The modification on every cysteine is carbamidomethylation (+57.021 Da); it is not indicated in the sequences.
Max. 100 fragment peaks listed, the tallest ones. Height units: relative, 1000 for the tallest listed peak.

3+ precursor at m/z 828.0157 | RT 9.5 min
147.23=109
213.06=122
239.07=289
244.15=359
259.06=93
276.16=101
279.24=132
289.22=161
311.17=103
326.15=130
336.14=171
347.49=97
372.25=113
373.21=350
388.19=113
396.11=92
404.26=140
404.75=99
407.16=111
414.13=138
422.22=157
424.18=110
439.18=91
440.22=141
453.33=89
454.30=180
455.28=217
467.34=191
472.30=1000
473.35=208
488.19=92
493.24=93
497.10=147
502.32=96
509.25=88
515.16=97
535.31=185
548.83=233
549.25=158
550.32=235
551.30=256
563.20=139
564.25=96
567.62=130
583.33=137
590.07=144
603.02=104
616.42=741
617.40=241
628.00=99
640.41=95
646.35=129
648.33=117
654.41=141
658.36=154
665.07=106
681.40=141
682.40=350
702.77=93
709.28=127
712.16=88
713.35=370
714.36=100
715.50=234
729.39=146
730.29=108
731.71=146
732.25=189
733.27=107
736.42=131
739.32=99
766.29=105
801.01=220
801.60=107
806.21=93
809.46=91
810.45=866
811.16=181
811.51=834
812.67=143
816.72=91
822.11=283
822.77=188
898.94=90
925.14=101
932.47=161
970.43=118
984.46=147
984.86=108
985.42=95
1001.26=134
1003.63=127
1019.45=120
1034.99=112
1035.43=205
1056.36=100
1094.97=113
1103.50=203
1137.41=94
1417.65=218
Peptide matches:
  EM[Oxidation]HTATCGDCGNECQVPFKPK [firm, 99%]
Monoisotopic mass: 2481.0181 Da
Intensity explained: 18%
Bond coverage: 11 of 20
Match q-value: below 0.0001
From protein: CxxC-x17-CxxC domain-containing protein (Nmar_0298, A9A410)
Species: Nitrosopumilus maritimus
Neutral mass: 2481.025 Da
Residues whose order the peaks leave open: E1-M2, A5-C7, G8-D9, C10-E13, C14-Q15, P17-F18
Peak identities: 147.23: y1; 244.15: y2; 259.06: b2-H2O; 372.25: y3; 396.11: b3-H2O; 414.13: b3; 424.18: b7++; 502.32: y4-NH3 or y8++; 515.16: b4; 616.42: y5; 617.40: y5 isotope; 715.50: y6; 984.46: y17++; 1003.63: y8; 1019.45: b9; 1034.99: y18++; 1103.50: y19++

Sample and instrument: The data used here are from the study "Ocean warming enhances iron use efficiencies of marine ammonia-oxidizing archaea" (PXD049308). The analysed material came from Nitrosopumilus maritimus SCM1. The sample: strain: SCM1; material: whole cells; medium: trace metal clean medium with 1 mM ammonia. Protein digestion was performed with trypsin. The experiment used Orbitrap Fusion as its mass spectrometer. Fragment m/z values are accurate only to about 0.5.